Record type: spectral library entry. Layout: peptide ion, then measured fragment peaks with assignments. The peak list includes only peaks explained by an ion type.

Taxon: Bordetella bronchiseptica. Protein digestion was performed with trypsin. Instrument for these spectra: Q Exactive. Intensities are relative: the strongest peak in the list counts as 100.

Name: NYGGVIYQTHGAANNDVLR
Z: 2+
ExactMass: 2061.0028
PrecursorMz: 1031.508
m_z: [110.072, 112.088, 136.076, 158.091, 175.119, 250.118, 278.113, 375.130, 387.271, 392.154, 463.227, 491.226, 730.386, 929.479, 1066.528, 1167.575, 1295.653, 1458.687]
I: [33, 15, 29, 14, 100, 36, 26, 16, 32, 35, 18, 37, 19, 51, 44, 41, 17, 44]
ann: ["imm H", "imm R-17", "imm Y", "y1-17", "y1", "a2", "b2", "b4-17", "y3", "b4", "a5", "b5", "y6", "y9", "y10", "y11", "y12", "y13"]
ID confidence: 0.99

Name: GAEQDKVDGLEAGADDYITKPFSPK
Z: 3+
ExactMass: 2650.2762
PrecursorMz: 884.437
m_z: [101.072, 102.056, 120.081, 129.066, 129.103, 130.087, 136.076, 147.113, 244.093, 244.165, 258.109, 331.199, 332.161, 557.308, 575.321, 598.319, 703.414, 728.359, 804.469, 900.405, 917.546, 1013.487, 1142.530, 1438.726]
I: [41, 65, 23, 41, 100, 22, 62, 37, 20, 58, 30, 22, 18, 15, 86, 14, 17, 21, 48, 15, 32, 19, 17, 20]
ann: ["a2", "imm E", "imm F", "b2", "y1-18", "y1-17", "imm Y", "y1", "int GAD", "y2", "b3", "y3", "int PFS", "y5-18", "y5", "y10^2", "y6", "b7", "y7", "b9", "y8", "b10", "b11", "y13"]
ID confidence: 0.99